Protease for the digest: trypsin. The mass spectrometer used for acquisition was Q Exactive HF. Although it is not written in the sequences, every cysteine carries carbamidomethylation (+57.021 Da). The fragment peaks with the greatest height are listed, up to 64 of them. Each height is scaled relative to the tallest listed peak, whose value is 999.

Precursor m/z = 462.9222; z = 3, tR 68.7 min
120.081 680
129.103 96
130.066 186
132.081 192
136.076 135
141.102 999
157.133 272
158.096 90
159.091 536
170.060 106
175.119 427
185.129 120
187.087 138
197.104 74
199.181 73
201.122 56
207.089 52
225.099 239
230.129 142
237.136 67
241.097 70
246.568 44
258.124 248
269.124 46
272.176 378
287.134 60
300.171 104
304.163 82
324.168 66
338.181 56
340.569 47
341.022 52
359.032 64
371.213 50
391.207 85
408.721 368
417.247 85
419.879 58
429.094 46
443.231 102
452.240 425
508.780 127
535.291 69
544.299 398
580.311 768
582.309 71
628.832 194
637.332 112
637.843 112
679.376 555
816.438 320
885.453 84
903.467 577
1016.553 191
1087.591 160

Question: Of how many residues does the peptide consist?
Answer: The peptide is 11 residues long.

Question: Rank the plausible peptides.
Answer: IWALSHVYIER [very strong]

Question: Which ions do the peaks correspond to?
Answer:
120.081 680 unknown
129.103 96 unknown
130.066 186 unknown
132.081 192 unknown
136.076 135 immonium Y
141.102 999 unknown
157.133 272 internal AL-CO
158.096 90 y1-NH3
159.091 536 immonium W
170.060 106 unknown
175.119 427 y1
185.129 120 internal AL
187.087 138 unknown
197.104 74 internal SH-CO
199.181 73 unknown
201.122 56 internal LS
207.089 52 internal SH-H2O
225.099 239 internal SH
230.129 142 internal WA-CO
237.136 67 internal HV
241.097 70 unknown
246.568 44 unknown
258.124 248 internal WA
269.124 46 unknown
272.176 378 a2
287.134 60 y2-NH3
300.171 104 b2
304.163 82 y2
324.168 66 internal SHV
338.181 56 internal LSH
340.569 47 unknown
341.022 52 unknown
359.032 64 unknown
371.213 50 b3
391.207 85 unknown
408.721 368 y6²⁺
417.247 85 y3
419.879 58 unknown
429.094 46 unknown
443.231 102 y7-H2O²⁺
452.240 425 y7²⁺
508.780 127 y8²⁺
535.291 69 y9-H2O²⁺
544.299 398 y9²⁺
580.311 768 y4
582.309 71 unknown
628.832 194 y10-NH3²⁺
637.332 112 y10²⁺
637.843 112 unknown
679.376 555 y5
816.438 320 y6
885.453 84 y7-H2O
903.467 577 y7
1016.553 191 y8
1087.591 160 y9

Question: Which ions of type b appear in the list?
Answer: b2 and b3.

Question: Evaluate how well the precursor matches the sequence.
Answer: theoretical_mz=462.9225; error=-0.6 ppm.

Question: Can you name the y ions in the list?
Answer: y1, y2, y3, y4, y5, y6, y7, y8, y9 and y10.

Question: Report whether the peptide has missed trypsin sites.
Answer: No, none.